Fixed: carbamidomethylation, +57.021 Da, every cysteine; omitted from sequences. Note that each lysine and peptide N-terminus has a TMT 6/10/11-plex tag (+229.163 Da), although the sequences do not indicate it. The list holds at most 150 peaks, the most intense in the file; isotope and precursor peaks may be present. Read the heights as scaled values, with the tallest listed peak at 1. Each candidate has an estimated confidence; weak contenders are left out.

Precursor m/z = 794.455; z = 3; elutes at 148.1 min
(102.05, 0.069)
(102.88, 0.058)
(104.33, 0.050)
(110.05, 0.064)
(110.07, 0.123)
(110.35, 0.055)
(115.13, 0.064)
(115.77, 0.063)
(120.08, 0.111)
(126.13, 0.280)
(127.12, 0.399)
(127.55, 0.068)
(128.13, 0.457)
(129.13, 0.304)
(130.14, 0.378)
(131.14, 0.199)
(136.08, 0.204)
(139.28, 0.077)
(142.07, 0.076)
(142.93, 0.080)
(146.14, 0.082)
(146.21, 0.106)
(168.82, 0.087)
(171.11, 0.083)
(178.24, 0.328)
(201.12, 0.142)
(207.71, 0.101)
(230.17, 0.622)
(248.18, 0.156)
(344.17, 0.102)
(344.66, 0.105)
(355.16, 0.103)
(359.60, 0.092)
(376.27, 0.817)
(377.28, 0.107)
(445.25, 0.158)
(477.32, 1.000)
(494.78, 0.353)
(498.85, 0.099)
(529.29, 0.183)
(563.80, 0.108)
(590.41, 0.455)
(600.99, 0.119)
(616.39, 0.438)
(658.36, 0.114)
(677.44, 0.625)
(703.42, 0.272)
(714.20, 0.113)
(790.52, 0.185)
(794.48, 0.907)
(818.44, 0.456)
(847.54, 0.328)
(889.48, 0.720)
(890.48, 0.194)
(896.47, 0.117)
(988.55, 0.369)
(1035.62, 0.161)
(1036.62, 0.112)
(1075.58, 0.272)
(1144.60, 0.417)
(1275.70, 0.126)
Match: ATTLSN(deam)AVSSLASTGLSLTK [99%]
Bond coverage: 14 of 19
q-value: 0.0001
From protein: ENTH domain-containing protein (PICALM, A0ABI7YYW7)
Position in protein: 299-318
Stretches of unproven order: A1-L4, S10-L11, S13-T14
Interpreted peaks: 126.13 (reporter ion); 127.12 (reporter ion); 128.13 (reporter ion); 129.13 (reporter ion); 130.14 (reporter ion); 131.14 (reporter ion); 171.11 (internal AV); 201.12 (internal LS); 230.17 (intact tag); 376.27 (y1); 377.28 (y1 isotope); 477.32 (y2); 590.41 (y3); 616.39 (b4); 677.44 (y4); 703.42 (b5); 790.52 (y5); 818.44 (b6); 847.54 (y6); 889.48 (b7); 890.48 (b7 isotope); 988.55 (b8); 1035.62 (y8); 1036.62 (y8 isotope); 1075.58 (b9); 1144.60 (b10-H2O); 1275.70 (b11)

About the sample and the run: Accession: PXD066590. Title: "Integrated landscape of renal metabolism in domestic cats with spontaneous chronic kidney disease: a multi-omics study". Species of origin: Felis catus. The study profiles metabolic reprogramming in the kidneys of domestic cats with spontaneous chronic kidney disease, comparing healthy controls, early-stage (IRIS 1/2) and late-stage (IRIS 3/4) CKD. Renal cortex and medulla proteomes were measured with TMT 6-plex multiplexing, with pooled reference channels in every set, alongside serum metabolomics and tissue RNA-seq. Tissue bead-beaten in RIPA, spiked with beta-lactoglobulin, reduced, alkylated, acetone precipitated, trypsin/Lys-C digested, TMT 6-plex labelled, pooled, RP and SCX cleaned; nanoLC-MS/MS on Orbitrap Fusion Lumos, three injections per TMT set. Conditions of this sample: material: kidney cortex. Enzyme used for proteolysis: trypsin. Instrument used: Orbitrap Fusion Lumos.